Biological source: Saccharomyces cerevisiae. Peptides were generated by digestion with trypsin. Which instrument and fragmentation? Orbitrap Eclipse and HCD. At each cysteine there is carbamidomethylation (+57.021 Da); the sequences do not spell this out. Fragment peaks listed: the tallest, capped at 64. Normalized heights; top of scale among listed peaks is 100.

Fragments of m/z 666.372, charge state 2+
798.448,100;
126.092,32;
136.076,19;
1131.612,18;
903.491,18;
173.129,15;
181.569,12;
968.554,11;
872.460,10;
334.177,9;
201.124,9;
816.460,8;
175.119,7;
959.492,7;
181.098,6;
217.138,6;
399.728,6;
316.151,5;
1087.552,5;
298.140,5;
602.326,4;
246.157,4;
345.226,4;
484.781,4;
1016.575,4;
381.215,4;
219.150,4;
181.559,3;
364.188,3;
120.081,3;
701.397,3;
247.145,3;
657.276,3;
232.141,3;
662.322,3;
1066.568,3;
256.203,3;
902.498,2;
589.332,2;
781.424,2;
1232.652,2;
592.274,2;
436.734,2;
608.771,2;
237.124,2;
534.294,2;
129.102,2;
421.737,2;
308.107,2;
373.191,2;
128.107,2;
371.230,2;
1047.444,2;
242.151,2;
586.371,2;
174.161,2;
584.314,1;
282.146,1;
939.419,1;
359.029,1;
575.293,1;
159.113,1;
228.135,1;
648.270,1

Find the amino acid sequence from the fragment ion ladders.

The 2+ precursor at m/z 666.372 corresponds to a neutral mass of 1330.729 Da.

Start at 19.018 (water plus a proton) and follow the y series from the C-terminus:
y1 175.119: +156.101 = R
y(n) 345.226: +170.107 = a gap consistent with A + V, or G + L/I
y(n) 602.326: +257.100 = a gap consistent with A + W, or C(+57.02) + P, or E + Q
y(n) 701.397: +99.071 = V
y(n) 798.448: +97.051 = P
y(n) 968.554: +170.106 = a gap consistent with A + V, or G + L/I
y(n) 1131.612: +163.058 = Y
From the last y ion up to MH+: 200.12 = a gap consistent with L/I + S, or T + V

The b-ion series, read from the N-terminus, with a start of 1.007 (one proton):
b2 201.124: +200.117 = a gap consistent with L/I + S, or T + V
b3 364.188: +163.064 = Y
b(n) 534.294: +170.106 = a gap consistent with A + V, or G + L/I

Together the steps give {200.117}Y{170.106}PV{257.100}{170.107}R, with each open stretch written as its mass.

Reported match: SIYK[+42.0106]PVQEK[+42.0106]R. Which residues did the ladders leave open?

200.117 Da is SI, whose residues add up to 200.116.
170.106 Da is K[+42.0106], whose residues add up to 170.106.
257.100 Da is QE, whose residues add up to 257.101.
170.107 Da is K[+42.0106], whose residues add up to 170.106.
Total: 1330.725 Da calculated, 1330.729 Da from the precursor.

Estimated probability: 90%
Fragment ions: 126.09 [immonium K(ac)-NH3] | 136.08 [immonium Y] | 173.13 [a2] | 175.12 [y1] | 201.12 [b2] | 228.14 [int(VQ)] | 334.18 [int(YK[+42.0106])] | 345.23 [y2] | 364.19 [b3] | 399.73 [y6++] | 484.78 [y7++] | 534.29 [b4] | 584.31 [y4-H2O] | 602.33 [y4] | 701.40 [y5] | 781.42 [y6-NH3] | 798.45 [y6] | 968.55 [y7] | 1131.61 [y8]